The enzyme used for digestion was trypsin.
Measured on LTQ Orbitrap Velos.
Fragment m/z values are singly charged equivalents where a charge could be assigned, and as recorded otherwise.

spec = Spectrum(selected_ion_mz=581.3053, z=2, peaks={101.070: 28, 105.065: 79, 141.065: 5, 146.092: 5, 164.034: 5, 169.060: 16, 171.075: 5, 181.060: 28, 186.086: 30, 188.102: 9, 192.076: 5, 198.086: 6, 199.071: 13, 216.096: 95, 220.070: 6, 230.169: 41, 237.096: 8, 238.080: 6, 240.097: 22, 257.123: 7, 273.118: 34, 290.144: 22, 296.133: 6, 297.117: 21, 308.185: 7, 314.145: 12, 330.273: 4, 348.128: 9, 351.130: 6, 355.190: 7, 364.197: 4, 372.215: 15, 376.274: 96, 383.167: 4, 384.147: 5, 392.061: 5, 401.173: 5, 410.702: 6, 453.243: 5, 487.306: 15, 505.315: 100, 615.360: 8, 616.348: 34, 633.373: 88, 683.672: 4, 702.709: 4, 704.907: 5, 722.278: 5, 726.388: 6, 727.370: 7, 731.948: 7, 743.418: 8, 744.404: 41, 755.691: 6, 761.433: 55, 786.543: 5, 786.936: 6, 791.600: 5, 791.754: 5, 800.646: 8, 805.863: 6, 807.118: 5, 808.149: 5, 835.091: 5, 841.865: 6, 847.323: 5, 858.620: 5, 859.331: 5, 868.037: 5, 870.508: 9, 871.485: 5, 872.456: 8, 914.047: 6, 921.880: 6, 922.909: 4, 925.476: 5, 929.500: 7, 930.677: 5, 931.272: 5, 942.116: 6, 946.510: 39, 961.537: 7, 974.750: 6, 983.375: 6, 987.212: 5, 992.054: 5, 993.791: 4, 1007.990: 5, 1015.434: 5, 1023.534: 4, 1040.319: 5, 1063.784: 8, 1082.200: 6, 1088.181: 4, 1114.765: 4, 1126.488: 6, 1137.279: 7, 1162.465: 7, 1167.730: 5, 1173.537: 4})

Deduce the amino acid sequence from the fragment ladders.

Converting the precursor at m/z 581.3053 (2+) to neutral mass gives 1160.596 Da.

From the C-terminus, the y series, with water plus one proton (19.018) as its origin:
y1 376.274: +357.256 = K(+229.16)
y2 505.315: +129.041 = E
y3 633.373: +128.058 = Q
y4 761.433: +128.060 = Q
y6 946.510: +185.077 = maybe A + N, or G + Q; order not shown
Between the last y ion and the whole peptide (MH+): 215.09 = maybe N + T, or Q + S; order not shown

From a start of one proton (1.007), the b ions read from the N-terminal end:
b2 216.096: +215.089 = maybe N + T, or Q + S; order not shown
b3 273.118: +57.022 = G
b4 401.173: +128.055 = Q

These singly charged ions give only part of the sequence: {215.089}GQQQEK(tmt).

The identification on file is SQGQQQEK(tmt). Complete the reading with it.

The gap of 215.089 is SQ, calculated 215.091.
The peptide's calculated mass is 1160.599 Da.

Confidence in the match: 99%
Marked peaks:
101.070: imm(Q)
186.086: internal QG
188.102: a2
198.086: b2-H2O
199.071: b2-NH3
216.096: b2
230.169: whole tag
257.123: internal QQ
273.118: b3
314.145: internal QGQ
372.215: y4-H2O 2+
376.274: y1
383.167: b4-H2O
384.147: b4-NH3
401.173: b4
487.306: y2-H2O
505.315: y2
615.360: y3-H2O
616.348: y3-NH3
633.373: y3
743.418: y4-H2O
744.404: y4-NH3
761.433: y4
871.485: y5-H2O
872.456: y5-NH3
946.510: y6